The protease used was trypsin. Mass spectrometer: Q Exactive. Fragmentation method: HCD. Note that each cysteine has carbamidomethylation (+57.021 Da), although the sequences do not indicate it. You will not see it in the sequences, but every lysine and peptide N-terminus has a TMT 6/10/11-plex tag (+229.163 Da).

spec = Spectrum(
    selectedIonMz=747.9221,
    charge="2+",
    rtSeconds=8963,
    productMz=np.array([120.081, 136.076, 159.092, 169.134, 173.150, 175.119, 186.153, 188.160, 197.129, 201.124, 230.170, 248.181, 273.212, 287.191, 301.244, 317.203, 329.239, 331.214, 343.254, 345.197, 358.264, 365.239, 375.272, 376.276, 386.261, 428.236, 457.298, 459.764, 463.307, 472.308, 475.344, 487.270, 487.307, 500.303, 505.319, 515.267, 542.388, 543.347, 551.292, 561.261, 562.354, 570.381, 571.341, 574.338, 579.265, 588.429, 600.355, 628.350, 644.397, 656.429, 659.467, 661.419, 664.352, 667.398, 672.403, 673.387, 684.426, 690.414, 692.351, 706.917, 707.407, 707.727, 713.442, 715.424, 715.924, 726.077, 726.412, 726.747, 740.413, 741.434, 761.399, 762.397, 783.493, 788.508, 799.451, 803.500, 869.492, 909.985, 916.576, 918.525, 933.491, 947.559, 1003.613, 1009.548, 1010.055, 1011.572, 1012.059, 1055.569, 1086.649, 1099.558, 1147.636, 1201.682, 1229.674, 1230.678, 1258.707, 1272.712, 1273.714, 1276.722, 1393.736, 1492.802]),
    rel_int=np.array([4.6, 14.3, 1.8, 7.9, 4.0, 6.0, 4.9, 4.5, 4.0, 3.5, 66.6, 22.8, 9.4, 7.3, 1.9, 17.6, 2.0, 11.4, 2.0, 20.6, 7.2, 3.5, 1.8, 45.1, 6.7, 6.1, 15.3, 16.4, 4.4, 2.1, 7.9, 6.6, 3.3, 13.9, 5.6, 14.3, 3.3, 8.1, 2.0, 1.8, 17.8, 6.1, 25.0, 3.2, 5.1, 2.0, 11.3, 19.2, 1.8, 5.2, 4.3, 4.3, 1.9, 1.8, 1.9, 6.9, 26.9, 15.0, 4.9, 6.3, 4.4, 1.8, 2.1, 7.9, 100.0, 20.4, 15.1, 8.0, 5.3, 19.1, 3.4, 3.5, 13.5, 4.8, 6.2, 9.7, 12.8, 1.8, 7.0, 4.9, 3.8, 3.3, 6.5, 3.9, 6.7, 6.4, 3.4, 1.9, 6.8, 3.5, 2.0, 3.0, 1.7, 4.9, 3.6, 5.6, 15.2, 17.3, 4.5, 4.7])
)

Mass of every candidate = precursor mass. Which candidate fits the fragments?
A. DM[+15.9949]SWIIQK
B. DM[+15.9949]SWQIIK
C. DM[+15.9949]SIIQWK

The answer is C.

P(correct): 0.99
Peak assignments: y1 376.276, y2 562.354, y3 690.414, y4 803.500, y5 916.576, y6 1003.613, b1 345.197, b3 579.265, b4 692.351, b6 933.491, y1-H2O 358.264, y3-H2O 672.403, y3-NH3 673.387, y7-CH4SO 1086.649, b2-CH4SO 428.236, b3-CH4SO 515.267, b4-CH4SO 628.350, b5-CH4SO 741.434, b6-CH4SO 869.492, b7-CH4SO 1055.569, a1 317.203, a4 664.352, prec-CH4SO^2 715.924, immonium W 159.092, intact tag 230.170
Further peaks fit a co-eluting peptide: VQVQDNEGCPVEALVK, charge 3, m/z 748.41; its peaks: b2 457.298, y2 475.344, y3 588.429, y4 659.467, b4 684.426, y5 788.508, b5 799.451, b8 1099.558, y9 1201.682